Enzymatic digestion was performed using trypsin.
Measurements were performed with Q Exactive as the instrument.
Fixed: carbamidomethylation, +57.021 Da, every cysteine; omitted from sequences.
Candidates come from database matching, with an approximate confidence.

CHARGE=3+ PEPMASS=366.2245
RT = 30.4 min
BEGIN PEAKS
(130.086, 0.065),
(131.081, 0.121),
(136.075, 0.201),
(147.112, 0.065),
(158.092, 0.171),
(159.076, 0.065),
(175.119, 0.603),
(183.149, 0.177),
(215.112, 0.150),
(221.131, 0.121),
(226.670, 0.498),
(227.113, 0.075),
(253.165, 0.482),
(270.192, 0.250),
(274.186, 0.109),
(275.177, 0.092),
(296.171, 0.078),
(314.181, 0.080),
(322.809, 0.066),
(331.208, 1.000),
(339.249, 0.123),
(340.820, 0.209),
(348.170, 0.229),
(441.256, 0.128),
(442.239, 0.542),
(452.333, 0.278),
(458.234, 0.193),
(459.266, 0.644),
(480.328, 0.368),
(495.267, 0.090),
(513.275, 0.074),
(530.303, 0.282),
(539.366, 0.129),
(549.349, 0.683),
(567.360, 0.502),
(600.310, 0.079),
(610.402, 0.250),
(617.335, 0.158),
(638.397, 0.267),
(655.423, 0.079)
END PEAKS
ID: IRPISAQGVR
Reliability: almost certain
Modified residues: none; Intensity explained: 77%; Backbone bonds with an ion: 7 of 9; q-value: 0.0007; Neutral mass: 1095.652 Da
Labelled peaks:
BEGIN PEAKS
(130.086, 0.065) [none],
(131.081, 0.121) [int SA-CO],
(136.075, 0.201) [none],
(147.112, 0.065) [none],
(158.092, 0.171) [y1-NH3],
(159.076, 0.065) [int SA],
(175.119, 0.603) [y1],
(183.149, 0.177) [none],
(215.112, 0.150) [none],
(221.131, 0.121) [none],
(226.670, 0.498) [none],
(227.113, 0.075) [none],
(253.165, 0.482) [b2-NH3],
(270.192, 0.250) [b2],
(274.186, 0.109) [y2],
(275.177, 0.092) [b5-H2O^2],
(296.171, 0.078) [none],
(314.181, 0.080) [y3-NH3],
(322.809, 0.066) [none],
(331.208, 1.000) [y3],
(339.249, 0.123) [a3],
(340.820, 0.209) [none],
(348.170, 0.229) [none],
(441.256, 0.128) [y4-H2O],
(442.239, 0.542) [y4-NH3],
(452.333, 0.278) [a4],
(458.234, 0.193) [none],
(459.266, 0.644) [y4],
(480.328, 0.368) [b4],
(495.267, 0.090) [none],
(513.275, 0.074) [y5-NH3],
(530.303, 0.282) [y5],
(539.366, 0.129) [a5],
(549.349, 0.683) [b5-H2O],
(567.360, 0.502) [b5],
(600.310, 0.079) [y6-NH3],
(610.402, 0.250) [a6],
(617.335, 0.158) [y6],
(638.397, 0.267) [b6],
(655.423, 0.079) [none]
END PEAKS